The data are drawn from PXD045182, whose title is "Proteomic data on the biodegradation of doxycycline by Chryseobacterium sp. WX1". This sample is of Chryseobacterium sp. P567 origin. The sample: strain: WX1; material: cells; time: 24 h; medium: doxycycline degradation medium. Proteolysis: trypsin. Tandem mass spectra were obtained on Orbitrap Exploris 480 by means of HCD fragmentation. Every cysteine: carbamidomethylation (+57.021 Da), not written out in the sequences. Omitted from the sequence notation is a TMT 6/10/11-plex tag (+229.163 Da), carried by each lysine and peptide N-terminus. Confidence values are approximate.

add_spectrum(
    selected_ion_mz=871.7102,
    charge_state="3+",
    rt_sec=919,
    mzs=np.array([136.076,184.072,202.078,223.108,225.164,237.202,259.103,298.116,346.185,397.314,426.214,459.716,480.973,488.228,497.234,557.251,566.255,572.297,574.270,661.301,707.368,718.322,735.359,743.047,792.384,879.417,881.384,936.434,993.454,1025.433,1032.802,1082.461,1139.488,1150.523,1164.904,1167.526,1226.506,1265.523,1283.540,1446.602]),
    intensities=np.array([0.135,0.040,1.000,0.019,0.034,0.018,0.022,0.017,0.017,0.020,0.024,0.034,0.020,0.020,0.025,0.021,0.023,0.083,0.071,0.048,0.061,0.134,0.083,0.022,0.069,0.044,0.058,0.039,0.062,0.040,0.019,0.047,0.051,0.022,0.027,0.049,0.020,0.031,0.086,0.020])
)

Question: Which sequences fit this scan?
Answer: GGGGGGYGSGGSSYGSGGGSYGSGGGGGGGR
Estimated confidence: 99%

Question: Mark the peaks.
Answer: {"Y immonium": 136.08, "int. GSGG": 259.10, "y4": 346.19, "y8-NH3": 557.25, "b6": 572.30, "y8": 574.27, "y9": 661.30, "a7": 707.37, "y10": 718.32, "b7": 735.36, "b8": 792.38, "b9": 879.42, "y11": 881.38, "b10": 936.43, "b11": 993.45, "y13": 1025.43, "y14": 1082.46, "y15": 1139.49, "b13": 1167.53, "y16": 1226.51, "y17-H2O": 1265.52, "y17": 1283.54, "y18": 1446.60}

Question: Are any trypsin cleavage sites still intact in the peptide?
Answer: None were missed.

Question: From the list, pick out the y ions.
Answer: y4, y8, y9, y10, y11, y13, y14, y15, y16, y17 and y18.